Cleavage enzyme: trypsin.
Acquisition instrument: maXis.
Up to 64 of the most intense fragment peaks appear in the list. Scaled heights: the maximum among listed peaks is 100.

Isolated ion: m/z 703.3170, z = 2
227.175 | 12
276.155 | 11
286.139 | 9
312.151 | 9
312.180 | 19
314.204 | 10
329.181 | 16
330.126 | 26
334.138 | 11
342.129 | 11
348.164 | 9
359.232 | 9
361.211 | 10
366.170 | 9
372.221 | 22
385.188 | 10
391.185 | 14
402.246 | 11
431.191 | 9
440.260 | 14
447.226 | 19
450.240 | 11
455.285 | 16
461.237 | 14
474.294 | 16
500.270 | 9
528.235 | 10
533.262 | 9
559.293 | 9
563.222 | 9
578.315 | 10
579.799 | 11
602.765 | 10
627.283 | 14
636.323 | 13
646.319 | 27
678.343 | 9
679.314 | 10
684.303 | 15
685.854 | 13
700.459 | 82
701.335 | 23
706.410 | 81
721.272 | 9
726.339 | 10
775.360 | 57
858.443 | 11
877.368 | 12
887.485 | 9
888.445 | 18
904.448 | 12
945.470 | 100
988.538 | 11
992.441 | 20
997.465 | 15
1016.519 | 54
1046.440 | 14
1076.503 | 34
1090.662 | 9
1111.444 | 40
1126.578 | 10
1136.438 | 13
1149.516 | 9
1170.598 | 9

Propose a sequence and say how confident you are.
AEEMGIEEDNIR
Reliability: high, 99%
Alternatives: nothing close

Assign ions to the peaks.
b3: 330.13
y3: 402.25
y5: 646.32
y6: 775.36
y7: 888.45
y8: 945.47
y9: 1076.50

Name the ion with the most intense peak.
The peak at m/z 945.470 belongs to y8, i.e. the last 8 residues (GIEEDNIR), charge 1+.

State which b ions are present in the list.
b3.

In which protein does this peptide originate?
non-specific serine/threonine protein kinase (C24_LOCUS9561, A0A5S9X3M0), residues 202 to 213 (shared; other genes: 2).

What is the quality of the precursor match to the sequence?
The theoretical value, m/z 703.3168, yields a relative error of +0.2 ppm.